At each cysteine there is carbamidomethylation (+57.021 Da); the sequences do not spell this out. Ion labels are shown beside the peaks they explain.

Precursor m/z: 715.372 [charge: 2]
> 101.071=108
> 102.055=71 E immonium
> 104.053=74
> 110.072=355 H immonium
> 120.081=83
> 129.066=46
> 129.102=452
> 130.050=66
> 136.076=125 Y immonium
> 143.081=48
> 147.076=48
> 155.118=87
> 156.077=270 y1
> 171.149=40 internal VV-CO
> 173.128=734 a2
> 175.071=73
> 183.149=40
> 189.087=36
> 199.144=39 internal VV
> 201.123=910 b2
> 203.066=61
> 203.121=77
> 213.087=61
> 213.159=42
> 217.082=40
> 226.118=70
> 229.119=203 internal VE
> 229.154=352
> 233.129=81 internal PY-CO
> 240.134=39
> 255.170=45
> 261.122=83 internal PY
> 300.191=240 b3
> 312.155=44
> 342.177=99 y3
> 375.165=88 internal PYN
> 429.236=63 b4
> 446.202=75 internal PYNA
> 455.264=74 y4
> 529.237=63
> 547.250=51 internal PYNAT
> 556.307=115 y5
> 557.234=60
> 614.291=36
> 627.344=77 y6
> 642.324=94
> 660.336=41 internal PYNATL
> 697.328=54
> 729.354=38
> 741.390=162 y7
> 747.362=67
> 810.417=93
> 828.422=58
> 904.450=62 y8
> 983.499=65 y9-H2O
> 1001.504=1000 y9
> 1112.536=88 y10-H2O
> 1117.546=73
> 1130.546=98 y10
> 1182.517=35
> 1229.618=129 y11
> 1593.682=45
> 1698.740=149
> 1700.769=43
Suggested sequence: TVVEPYNATLSVH (99%)
PTMs: none; Elemental formula: C64H100N16O21; Theoretical neutral mass: 1428.7249 Da; Matched intensity: 65%; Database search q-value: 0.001; Measured neutral mass: 1428.729 Da

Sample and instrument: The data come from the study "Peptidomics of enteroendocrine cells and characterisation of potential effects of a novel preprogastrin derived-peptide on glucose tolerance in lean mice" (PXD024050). Species sampled: Mus musculus. Enzyme field: none; sample not digested. Instrument = Q Exactive.